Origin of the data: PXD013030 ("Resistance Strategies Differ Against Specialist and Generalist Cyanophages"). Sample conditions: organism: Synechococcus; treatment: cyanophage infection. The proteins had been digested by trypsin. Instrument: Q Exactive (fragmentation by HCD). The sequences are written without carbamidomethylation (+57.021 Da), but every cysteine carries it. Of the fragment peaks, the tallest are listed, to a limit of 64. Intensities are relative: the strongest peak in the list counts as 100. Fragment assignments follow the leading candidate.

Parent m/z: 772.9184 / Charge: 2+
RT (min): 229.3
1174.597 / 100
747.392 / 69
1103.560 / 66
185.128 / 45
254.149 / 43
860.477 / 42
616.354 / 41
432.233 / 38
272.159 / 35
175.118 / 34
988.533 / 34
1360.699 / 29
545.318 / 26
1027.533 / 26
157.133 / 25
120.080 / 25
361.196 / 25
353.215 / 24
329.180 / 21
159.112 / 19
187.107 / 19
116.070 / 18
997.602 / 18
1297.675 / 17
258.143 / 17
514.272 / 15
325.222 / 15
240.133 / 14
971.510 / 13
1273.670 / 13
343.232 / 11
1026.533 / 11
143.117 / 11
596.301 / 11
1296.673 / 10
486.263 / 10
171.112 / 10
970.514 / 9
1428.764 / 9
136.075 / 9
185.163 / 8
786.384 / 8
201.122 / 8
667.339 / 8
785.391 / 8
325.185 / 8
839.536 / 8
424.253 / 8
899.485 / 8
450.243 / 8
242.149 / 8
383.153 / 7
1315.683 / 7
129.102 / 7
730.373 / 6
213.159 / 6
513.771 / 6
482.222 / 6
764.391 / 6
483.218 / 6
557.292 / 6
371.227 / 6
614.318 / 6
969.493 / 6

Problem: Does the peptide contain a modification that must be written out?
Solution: No, there is none to report.

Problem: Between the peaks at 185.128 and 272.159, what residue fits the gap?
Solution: The gap comes to 87.031. The residue that fits is serine (S), residue mass 87.032.

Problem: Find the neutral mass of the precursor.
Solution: In daltons, 1543.822, from (m/z − 1.00728) × 2.

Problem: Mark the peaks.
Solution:
y10: 1174.597
y6: 747.392
y9: 1103.560
b2: 185.128
b3-H2O: 254.149
y7: 860.477
y5: 616.354
y3: 432.233
b3: 272.159
y1: 175.118
y8: 988.533
y12: 1360.699
y4: 545.318
a2: 157.133
y2: 361.196
b4-H2O: 353.215
internal ASVA: 329.180
internal SV-CO: 159.112
internal SV: 187.107
internal ASV: 258.143
internal ASV-H2O: 240.133
y8-NH3: 971.510
y11: 1273.670
a4: 343.232
internal VA-CO: 143.117
y8-NH3++: 486.263
internal VA: 171.112
b7-H2O: 667.339
b5-H2O: 424.253
internal QL: 242.149
y6-NH3: 730.373
b6: 557.292
b4: 371.227

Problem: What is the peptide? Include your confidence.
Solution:
1. IASVADQLMALAWR: 99%